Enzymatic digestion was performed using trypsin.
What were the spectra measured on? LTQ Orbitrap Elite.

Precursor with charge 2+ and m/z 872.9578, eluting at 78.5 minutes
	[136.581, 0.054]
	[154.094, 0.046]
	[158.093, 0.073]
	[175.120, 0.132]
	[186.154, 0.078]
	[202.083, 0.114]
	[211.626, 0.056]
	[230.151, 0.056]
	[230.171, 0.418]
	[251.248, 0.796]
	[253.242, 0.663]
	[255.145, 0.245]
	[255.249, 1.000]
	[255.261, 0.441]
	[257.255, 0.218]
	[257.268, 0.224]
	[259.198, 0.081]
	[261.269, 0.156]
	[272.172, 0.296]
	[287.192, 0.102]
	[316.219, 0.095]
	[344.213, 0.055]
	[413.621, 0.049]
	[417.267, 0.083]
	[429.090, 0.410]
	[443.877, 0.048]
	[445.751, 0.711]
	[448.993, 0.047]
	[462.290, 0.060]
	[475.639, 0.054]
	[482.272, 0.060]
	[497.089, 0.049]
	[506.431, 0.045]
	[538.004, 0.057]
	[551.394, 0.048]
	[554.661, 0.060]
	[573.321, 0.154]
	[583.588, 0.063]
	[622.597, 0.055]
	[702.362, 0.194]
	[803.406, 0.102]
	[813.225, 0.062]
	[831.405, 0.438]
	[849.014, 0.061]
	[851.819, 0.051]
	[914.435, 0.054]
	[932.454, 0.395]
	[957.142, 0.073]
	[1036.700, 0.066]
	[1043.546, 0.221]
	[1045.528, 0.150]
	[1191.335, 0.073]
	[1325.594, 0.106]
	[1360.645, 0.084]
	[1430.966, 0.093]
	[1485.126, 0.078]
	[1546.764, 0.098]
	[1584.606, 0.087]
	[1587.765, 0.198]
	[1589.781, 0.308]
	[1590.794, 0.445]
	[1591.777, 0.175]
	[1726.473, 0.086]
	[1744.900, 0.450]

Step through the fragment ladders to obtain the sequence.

Neutral mass 1743.901 Da (precursor m/z 872.9578, 2+).

Reading the y ions from the C-terminus, with water plus a proton (19.018) as the start:
y1 175.120: +156.102 = R
y2 272.172: +97.052 = P
y? 1043.546: +771.374 = a stretch that the mass alone does not identify
Last y -> MH+ (whole peptide): 701.36 = a stretch that the mass alone does not identify

b series from the N-terminal end, starting value H+ (1.007):
b1 287.192: +286.185 = G with the terminal +229.16
b2 344.213: +57.021 = G
b4 573.321: +229.108 = a gap, perhaps Q + T
b5 702.362: +129.041 = E
b6 831.405: +129.043 = E
b7 932.454: +101.049 = T
b8 1045.528: +113.074 = L/I
b? 1360.645: +315.117 = a gap, perhaps E + W
What is left from the last b ion to MH+ less water: 366.25 = a stretch that the mass alone does not identify

b 1360.645 plus y 272.172 differs from the neutral mass plus two protons by 113.10 = L/I

These steps get as far as (tmt)-GG<229.108>EETL<315.117>LPR, leaving the gaps open. Leu and Ile weigh the same, so both are written L.

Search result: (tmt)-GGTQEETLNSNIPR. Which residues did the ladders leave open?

229.108 = TQ (calculated 229.106)
315.117 = NSN (calculated 315.118)
Whole peptide: calculated 1743.895 Da, measured 1743.901.

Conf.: 99%
Peak identities: 158.093: y1-NH3, 175.120: y1, 230.171: tag ion, 255.145: y2-NH3, 259.198: a1, 272.172: y2, 287.192: b1, 316.219: a2, 344.213: b2, 417.267: a3, 482.272: y4-NH3, 573.321: b4, 702.362: b5, 803.406: a6, 831.405: b6, 914.435: b7-H2O, 932.454: b7, 1043.546: y9, 1045.528: b8, 1360.645: b11, 1744.900: precursor